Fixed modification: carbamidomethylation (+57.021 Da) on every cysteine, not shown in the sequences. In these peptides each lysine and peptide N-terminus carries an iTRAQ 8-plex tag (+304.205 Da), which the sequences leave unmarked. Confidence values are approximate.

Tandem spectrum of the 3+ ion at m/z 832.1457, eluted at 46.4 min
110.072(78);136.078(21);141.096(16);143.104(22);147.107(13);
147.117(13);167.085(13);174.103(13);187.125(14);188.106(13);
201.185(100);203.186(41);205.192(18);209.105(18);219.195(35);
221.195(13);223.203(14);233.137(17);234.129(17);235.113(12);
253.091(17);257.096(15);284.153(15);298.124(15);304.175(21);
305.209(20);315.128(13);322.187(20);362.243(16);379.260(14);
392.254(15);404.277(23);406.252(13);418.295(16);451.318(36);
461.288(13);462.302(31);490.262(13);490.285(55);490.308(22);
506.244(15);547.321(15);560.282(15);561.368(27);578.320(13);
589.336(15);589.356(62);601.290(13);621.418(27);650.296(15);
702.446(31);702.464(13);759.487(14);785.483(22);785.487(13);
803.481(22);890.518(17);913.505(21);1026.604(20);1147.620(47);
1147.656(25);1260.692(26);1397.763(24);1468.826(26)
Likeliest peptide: GQVLTSQELHALYEGLK, probability 99%
Monoisotopic mass: 2493.4052 Da | Error: +4.0 ppm | Share of listed intensity explained: 44% | Bonds covered: 12 of 16 | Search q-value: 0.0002 | Observed mass: 2493.415 Da | Residues the ladder does not order: G1-Q2, Q7-E8, Y13-E14, G15-L16
Peak identities: {"451.318": "y(1)", "621.418": "y(3)", "913.505": "y(5)", "1026.604": "y(6)", "490.285": "b(2)", "589.356": "b(3)", "702.446": "b(4)", "803.481": "b(5)", "890.518": "b(6)", "1147.620": "b(8)", "1260.692": "b(9)", "1397.763": "b(10)", "1468.826": "b(11)", "785.483": "b(5)-H2O", "462.302": "a(2)", "561.368": "a(3)", "322.187": "int(LHA)", "110.072": "H immonium", "136.078": "Y immonium", "305.209": "intact tag"}

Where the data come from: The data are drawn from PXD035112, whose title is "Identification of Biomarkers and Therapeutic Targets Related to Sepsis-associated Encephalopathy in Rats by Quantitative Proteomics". The sample under study is from Rattus norvegicus. Sample details: strain: Sprague-Dawley; material: whole brain tissue; time: 24 h after surgery; mixed groups: cecal ligation and puncture sepsis and sham surgery. Enzymatic digestion was performed using trypsin. The spectra were recorded on TripleTOF 5600.